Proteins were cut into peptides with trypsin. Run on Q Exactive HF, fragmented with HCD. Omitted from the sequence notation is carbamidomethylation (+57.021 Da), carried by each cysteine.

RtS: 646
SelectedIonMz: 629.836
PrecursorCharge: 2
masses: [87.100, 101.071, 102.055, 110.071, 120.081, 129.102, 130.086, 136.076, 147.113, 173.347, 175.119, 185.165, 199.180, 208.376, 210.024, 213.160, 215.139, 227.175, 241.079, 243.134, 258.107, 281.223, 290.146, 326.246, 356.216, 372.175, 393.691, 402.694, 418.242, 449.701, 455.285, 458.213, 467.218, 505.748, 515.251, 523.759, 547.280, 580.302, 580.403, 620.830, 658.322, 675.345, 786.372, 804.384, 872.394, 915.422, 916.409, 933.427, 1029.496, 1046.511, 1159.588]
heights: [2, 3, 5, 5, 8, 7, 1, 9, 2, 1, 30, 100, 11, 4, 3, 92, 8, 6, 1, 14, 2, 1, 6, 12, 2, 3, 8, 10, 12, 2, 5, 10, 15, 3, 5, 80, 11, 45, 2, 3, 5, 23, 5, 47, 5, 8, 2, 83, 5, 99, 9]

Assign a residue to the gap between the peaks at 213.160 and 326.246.
With a residue mass of 113.084, leucine or isoleucine (L/I) matches the gap of 113.086.

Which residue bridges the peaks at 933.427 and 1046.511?
gap=113.084; residue=leucine or isoleucine (L/I); residue mass=113.084

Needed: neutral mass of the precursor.
Result 1257.657 Da; calc: (m/z − 1.00728) × 2.

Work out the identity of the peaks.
{"175.119": "y1", "290.146": "y2", "418.242": "y3", "547.280": "y4", "675.345": "y5", "804.384": "y6", "402.694": "y6^2", "933.427": "y7", "467.218": "y7^2", "1046.511": "y8", "523.759": "y8^2", "1159.588": "y9", "580.302": "y9^2", "213.160": "b2", "326.246": "b3", "455.285": "b4", "658.322": "y5-17", "786.372": "y6-18", "393.691": "y6-18^2", "915.422": "y7-18", "916.409": "y7-17", "458.213": "y7-18^2", "515.251": "y8-17^2", "185.165": "a2", "620.830": "p-18^2", "199.180": "internal LL-28", "215.139": "internal LE-28", "227.175": "internal LL", "243.134": "internal LE", "258.107": "internal EQ", "356.216": "internal LLE", "372.175": "internal LEE", "101.071": "immonium Q", "102.055": "immonium E"}

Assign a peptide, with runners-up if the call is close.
{"VLLEEQEKDR": "99%"}

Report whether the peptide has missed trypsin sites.
missed=1; after K8.

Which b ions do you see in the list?
b2, b3 and b4.